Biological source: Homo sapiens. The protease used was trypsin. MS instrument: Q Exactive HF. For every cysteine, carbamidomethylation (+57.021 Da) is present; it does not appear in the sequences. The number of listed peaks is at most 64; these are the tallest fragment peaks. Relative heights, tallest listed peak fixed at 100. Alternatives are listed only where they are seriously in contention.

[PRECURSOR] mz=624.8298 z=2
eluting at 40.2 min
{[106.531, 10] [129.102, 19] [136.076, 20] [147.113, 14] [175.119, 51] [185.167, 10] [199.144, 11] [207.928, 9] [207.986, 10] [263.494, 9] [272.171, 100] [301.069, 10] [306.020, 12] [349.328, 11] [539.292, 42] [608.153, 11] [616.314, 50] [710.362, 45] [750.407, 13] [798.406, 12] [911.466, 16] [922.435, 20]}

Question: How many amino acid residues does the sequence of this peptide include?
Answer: The peptide has 10 residues.

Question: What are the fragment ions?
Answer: 175.119 = y1; 710.362 = y5; 922.435 = y7; 539.292 = b5; 798.406 = b7; 911.466 = b8; 616.314 = precursor-NH3^2; 136.076 = imm(Y)

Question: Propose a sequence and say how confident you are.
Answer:
1. RGLPDQMLYR 99%

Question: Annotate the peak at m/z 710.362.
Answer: The ion observed at m/z 710.362 is y5. It represents the last 5 residues (QMLYR), charge 1+.